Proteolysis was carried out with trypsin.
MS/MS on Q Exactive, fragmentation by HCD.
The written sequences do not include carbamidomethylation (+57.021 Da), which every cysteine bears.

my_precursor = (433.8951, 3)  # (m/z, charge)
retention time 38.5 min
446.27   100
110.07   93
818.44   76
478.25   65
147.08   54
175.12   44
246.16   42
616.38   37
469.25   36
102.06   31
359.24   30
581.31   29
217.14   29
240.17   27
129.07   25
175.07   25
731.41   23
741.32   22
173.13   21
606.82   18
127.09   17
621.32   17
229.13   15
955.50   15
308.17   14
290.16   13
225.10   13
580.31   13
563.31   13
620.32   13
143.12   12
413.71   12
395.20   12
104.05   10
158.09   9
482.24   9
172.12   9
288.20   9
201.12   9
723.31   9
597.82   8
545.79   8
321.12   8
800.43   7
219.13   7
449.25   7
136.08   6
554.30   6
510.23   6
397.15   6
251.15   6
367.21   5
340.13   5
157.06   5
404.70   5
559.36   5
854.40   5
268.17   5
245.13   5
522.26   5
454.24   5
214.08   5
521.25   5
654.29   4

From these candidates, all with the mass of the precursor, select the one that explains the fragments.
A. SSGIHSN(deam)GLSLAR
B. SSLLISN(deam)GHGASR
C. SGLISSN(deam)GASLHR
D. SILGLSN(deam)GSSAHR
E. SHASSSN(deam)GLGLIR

SSGIHSN(deam)GLSLAR, listed as A. Count of matched b and y ions: 16 for A, 4 for B, 2 for C, 3 for D and 4 for E.

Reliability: 0.99
Marked peaks:
immonium H	110.07
a2	147.08
b2-H2O	157.06
y1-NH3	158.09
internal LS-CO	173.13
b2	175.07
y1	175.12
internal LS	201.12
b3-H2O	214.08
internal HS	225.10
y2-NH3	229.13
y2	246.16
internal IH	251.15
internal GIH	308.17
internal HSN(deam)	340.13
y3	359.24
internal SGIH	395.20
internal HSN(deam)G	397.15
y4	446.27
a5	454.24
y9-H2O^2+	469.25
y9^2+	478.25
b5	482.24
y11-H2O^2+	554.30
y5	559.36
y11^2+	563.31
y12-H2O^2+	597.82
y12^2+	606.82
y6	616.38
b8-H2O	723.31
y7	731.41
b8	741.32
y8-H2O	800.43
y8	818.44
b9	854.40
y9	955.50